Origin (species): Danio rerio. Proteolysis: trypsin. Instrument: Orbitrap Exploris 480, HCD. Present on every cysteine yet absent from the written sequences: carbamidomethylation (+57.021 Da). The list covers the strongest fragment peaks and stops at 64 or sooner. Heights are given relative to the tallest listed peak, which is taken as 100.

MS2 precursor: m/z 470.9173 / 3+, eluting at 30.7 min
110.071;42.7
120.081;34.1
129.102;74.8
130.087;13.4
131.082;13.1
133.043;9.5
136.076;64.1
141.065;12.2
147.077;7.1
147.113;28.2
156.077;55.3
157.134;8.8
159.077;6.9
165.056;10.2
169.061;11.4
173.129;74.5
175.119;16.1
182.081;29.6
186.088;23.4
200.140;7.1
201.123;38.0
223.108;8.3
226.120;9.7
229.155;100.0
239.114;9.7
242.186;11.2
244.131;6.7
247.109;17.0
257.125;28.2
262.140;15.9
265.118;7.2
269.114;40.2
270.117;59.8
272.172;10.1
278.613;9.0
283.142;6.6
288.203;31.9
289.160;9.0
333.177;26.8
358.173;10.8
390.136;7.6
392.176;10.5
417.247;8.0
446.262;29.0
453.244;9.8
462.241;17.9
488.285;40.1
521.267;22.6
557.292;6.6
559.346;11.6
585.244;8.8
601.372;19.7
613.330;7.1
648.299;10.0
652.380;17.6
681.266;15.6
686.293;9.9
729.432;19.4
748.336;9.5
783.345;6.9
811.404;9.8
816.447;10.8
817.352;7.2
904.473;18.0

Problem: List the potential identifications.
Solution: ANIAHGNSSILADK
Reliability: 98%
Other candidates: none

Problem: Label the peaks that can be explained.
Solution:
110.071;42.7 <H immonium>
120.081;34.1 <?>
129.102;74.8 <y1-H2O>
130.087;13.4 <y1-NH3>
131.082;13.1 <?>
133.043;9.5 <?>
136.076;64.1 <?>
141.065;12.2 <?>
147.077;7.1 <?>
147.113;28.2 <y1>
156.077;55.3 <?>
157.134;8.8 <?>
159.077;6.9 <?>
165.056;10.2 <?>
169.061;11.4 <b2-NH3>
173.129;74.5 <?>
175.119;16.1 <?>
182.081;29.6 <?>
186.088;23.4 <b2>
200.140;7.1 <?>
201.123;38.0 <?>
223.108;8.3 <?>
226.120;9.7 <?>
229.155;100.0 <?>
239.114;9.7 <?>
242.186;11.2 <?>
244.131;6.7 <y2-H2O>
247.109;17.0 <?>
257.125;28.2 <?>
262.140;15.9 <y2>
265.118;7.2 <?>
269.114;40.2 <?>
270.117;59.8 <?>
272.172;10.1 <?>
278.613;9.0 <?>
283.142;6.6 <?>
288.203;31.9 <?>
289.160;9.0 <?>
333.177;26.8 <y3>
358.173;10.8 <?>
390.136;7.6 <?>
392.176;10.5 <?>
417.247;8.0 <?>
446.262;29.0 <y4>
453.244;9.8 <?>
462.241;17.9 <?>
488.285;40.1 <?>
521.267;22.6 <y10(2+)>
557.292;6.6 <?>
559.346;11.6 <y5>
585.244;8.8 <?>
601.372;19.7 <?>
613.330;7.1 <y12(2+)>
648.299;10.0 <?>
652.380;17.6 <?>
681.266;15.6 <?>
686.293;9.9 <?>
729.432;19.4 <?>
748.336;9.5 <b8-NH3>
783.345;6.9 <?>
811.404;9.8 <?>
816.447;10.8 <?>
817.352;7.2 <?>
904.473;18.0 <y9>